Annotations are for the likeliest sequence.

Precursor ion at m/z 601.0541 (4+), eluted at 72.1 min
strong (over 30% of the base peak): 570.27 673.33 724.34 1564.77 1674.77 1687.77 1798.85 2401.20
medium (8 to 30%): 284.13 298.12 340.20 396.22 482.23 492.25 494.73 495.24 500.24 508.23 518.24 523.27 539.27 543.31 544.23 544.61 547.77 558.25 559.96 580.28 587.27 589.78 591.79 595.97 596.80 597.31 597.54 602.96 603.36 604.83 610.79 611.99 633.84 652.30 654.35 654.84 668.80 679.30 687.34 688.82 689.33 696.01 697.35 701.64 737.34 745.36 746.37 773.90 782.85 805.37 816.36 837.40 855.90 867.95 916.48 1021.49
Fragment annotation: -
Leading candidate: unassigned

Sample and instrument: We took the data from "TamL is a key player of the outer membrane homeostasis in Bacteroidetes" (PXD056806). The biological material was derived from Flavobacterium johnsoniae. Experimental condition: medium: CYE medium. The protein sample was treated with trypsin for digestion. The mass spectrometer was timsTOF Pro.